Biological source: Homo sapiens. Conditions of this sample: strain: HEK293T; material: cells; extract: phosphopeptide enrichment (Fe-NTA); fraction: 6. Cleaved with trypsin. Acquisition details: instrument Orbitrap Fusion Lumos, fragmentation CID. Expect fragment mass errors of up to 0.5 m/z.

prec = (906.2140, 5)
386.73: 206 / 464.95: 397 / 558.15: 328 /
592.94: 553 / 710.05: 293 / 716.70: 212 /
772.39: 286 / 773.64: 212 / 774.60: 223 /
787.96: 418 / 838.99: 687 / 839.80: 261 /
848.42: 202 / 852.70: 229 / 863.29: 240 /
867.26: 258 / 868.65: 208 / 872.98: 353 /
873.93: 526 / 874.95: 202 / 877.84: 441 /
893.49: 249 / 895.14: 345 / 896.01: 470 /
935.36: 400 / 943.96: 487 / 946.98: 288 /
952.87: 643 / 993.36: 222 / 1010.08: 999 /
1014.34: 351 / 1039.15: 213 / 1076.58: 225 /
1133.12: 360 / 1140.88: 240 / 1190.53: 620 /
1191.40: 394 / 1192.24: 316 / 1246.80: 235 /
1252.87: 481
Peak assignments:
772.39: y5
386.73: y5^2+
464.95: y6^2+
592.94: b8^2+
710.05: b10^2+
774.60: b11^2+
838.99: b12^2+
1010.08: b15^2+
1133.12: b17^2+
1190.53: b18^2+
1140.88: y17-98^2+
ID: [TMT6plex]-NRPLLDFVSM[Oxidation]EELNDMDDYDS[Phospho]EDDNDWRPTVVK[TMT6plex]
Conf.: 65%
Other contenders: [TMT6plex]-NRPLLDFVSM[Oxidation]EELNDMDDYDSEDDNDWRPT[Phospho]VVK[TMT6plex] (confidence 20%); another sequence or form (confidence 15%)
The peaks do not settle the modification site.
From protein: PHD finger protein 14 (PHF14, O94880)
Residues: 188-220